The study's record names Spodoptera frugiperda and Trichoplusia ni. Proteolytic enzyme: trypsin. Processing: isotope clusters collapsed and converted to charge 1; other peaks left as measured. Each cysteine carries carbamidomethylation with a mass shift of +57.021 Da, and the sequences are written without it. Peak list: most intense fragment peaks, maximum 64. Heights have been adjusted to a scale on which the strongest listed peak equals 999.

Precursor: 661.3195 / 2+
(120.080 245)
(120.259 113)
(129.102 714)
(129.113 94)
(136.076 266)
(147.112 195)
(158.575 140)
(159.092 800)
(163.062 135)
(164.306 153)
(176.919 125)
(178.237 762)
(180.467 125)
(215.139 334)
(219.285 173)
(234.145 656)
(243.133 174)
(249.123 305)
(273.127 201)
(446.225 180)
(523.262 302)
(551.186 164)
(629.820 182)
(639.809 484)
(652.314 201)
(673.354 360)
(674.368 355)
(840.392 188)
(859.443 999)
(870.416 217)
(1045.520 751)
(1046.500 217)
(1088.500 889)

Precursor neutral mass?
1320.624 Da, which is the difference m/z − 1.00728 multiplied by 2.

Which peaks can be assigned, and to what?
* 147.112 = y1 +K
* 234.145 = y2 +S
* 446.225 = y4 +PD
* 673.354 = y6 +AR
* 859.443 = y7 +W
* 1045.520 = y8 +W
* 523.262 = y8++
* 1088.500 = b8
* 129.102 = y1-H2O
* 249.123 = a2
* 652.314 = p-H2O++
* 120.080 = immonium F
* 129.113 = immonium R
* 159.092 = immonium W

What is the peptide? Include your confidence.
EFWWARPDSK
Confidence in the match: confident, 99%